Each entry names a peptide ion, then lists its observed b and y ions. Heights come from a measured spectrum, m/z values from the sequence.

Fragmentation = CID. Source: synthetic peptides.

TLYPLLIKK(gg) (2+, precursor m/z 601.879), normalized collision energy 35
215.139 160 b2
261.156 170 y1
308.213 20 y4++
364.755 40 y5++
378.202 250 b3
389.251 230 y2
413.281 230 y6++
471.805 210 b8++
475.255 60 b4
494.813 999 y7++
502.335 200 y3
551.355 30 y8++
588.339 160 b5
615.419 70 y4
701.423 120 b6
728.503 140 y5
814.507 170 b7
825.556 999 y6
942.602 50 b8
988.619 170 y7

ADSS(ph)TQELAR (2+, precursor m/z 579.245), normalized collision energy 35
175.119 160 y1
187.071 90 b2
246.156 529 y2
274.103 110 b3
359.240 569 y3
441.102 30 b4
442.697 30 y7++
486.213 999 y8++
488.283 569 y4
542.149 60 b5
543.727 130 y9++
616.341 430 y5
670.208 110 b6
717.389 230 y6
799.251 70 b7
884.387 210 y7
912.335 150 b8
971.419 160 y8
983.372 180 b9

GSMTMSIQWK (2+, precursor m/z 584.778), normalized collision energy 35
333.192 297 y2
377.149 162 b4
447.231 27 y7++
461.251 351 y3
508.189 270 b5
512.751 459 y8++
556.267 81 y9++
574.335 243 y4
595.221 27 b6
661.367 999 y5
708.305 189 b7
792.407 567 y6
836.364 189 b8
893.455 486 y7
1022.443 162 b9
1024.495 27 y8